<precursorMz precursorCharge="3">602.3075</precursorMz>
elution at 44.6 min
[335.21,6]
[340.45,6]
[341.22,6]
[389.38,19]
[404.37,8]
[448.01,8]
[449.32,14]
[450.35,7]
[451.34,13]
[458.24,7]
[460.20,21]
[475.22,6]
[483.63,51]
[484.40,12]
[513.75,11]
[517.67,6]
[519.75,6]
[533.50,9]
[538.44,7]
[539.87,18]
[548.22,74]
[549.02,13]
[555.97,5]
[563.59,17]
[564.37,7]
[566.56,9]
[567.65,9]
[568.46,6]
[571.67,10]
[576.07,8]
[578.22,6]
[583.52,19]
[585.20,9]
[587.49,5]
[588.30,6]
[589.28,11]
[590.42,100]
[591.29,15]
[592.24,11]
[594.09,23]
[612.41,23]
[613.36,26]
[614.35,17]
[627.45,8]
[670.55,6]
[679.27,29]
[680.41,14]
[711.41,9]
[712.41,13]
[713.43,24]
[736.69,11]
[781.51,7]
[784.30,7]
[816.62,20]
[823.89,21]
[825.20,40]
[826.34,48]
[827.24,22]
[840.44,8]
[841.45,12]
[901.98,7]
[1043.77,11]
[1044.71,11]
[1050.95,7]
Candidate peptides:
1. (tmtpro)-QVFTNAEVYNC(cam)R (0.90)
Modified residues: a TMTpro tag on the N-terminus and carbamidomethylation on C11 | Molecular formula: C72[13C]7H122N20[15N]2O24S | Precursor error: +6.0 ppm | Intensity explained: 21% | Bond coverage: 5 of 11 | Order not fixed by the main ion series: Q1-A6, C11-R12
Ions assigned: y2 = 335.21 | y3 = 449.32 | y4 = 612.41 | y5 = 711.41 | y6 = 840.44 | b6^2+ = 483.63 | b7^2+ = 548.22 | b9^2+ or b3 = 679.27

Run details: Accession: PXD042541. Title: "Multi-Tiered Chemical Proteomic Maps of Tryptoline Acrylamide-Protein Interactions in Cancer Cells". Sample: Homo sapiens. Conditions of this sample: strain: Ramos; material: cells. Enzyme: trypsin. Fragmentation was carried out by CID. Low-resolution MS/MS; allow 0.5 m/z on fragment masses.